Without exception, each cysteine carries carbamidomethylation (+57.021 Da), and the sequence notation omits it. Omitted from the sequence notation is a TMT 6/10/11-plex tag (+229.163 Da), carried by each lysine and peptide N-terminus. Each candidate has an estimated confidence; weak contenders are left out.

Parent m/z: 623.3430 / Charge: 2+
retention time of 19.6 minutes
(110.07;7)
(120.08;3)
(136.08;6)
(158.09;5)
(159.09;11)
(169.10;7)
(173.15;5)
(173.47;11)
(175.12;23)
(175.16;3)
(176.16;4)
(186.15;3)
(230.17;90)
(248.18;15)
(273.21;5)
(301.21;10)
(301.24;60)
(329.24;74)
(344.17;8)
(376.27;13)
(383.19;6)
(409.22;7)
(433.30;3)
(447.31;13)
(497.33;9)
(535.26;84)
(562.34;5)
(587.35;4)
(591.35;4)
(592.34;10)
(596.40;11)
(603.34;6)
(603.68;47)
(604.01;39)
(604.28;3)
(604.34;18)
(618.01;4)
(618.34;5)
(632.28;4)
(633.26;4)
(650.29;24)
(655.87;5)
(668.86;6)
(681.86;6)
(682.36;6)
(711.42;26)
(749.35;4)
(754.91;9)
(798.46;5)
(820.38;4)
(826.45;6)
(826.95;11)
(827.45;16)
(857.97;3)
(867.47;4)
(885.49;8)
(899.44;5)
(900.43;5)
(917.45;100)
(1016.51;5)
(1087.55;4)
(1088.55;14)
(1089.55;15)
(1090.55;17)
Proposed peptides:
* VPAVN[+0.9840]SSWR (99%)
Monoisotopic mass: 1244.6716 Da; Share of listed intensity explained: 60%; Cleavages seen: 7 of 8; Source protein: Dihydrolipoyllysine-residue acetyltransferase component of pyruvate dehydrogenase complex, mitochondrial (CTHT_0032020, G0S4X6); Location: 299-307; Residues whose order the peaks leave open: P2-A3
Fragment matches: 175.12 (y1), 535.26 (y4), 650.29 (y5), 749.35 (y6), 917.45 (y8), 329.24 (b1), 497.33 (b3), 596.40 (b4), 711.42 (b5), 798.46 (b6), 885.49 (b7), 158.09 (y1-NH3), 344.17 (y2-NH3), 632.28 (y5-H2O), 633.26 (y5-NH3), 899.44 (y8-H2O), 867.47 (b7-H2O), 301.24 (a1), 169.10 (int. PA), 383.19 (int. PAVN[+0.9840]), 159.09 (imm. W), 230.17 (cleaved tag)

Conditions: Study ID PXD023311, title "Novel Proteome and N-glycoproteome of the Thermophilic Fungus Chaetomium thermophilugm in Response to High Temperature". The biological source of the sample is Thermochaetoides thermophila. Recorded for this sample: strain: CGMCC 3.17990; material: mycelium; medium: CCM medium; time: 3 days growth; temperature: 30, 50 and 55 °C mixed in one TMT set; fraction: 10. The proteins underwent trypsin digestion. Instrument used: Q Exactive Plus. Fragmentation used: HCD.